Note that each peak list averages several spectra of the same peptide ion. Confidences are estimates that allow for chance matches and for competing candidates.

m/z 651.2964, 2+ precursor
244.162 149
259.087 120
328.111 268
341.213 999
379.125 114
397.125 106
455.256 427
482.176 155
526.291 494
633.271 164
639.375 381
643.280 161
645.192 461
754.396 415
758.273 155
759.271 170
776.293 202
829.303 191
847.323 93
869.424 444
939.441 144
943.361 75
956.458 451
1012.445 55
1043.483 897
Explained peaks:
- 244.16: y2
- 341.21: y3
- 455.26: y4
- 526.29: y5
- 639.38: y6
- 754.40: y7
- 869.42: y8
- 956.46: y9
- 1043.48: y10
- 259.09: b2
- 776.29: b7
- 847.32: b8
- 939.44: y9-NH3
- 328.11: b3-H2O
- 645.19: b6-H2O
- 758.27: b7-H2O
- 829.30: b8-H2O
- 943.36: b9-H2O
Top candidate: EESSDDLANPPK (confident, 99%)
Bonds covered: 9 of 11 | Order not fixed by the main ion series: P11-K12

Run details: The sample derives from Zea mays. Dissociation method: CID.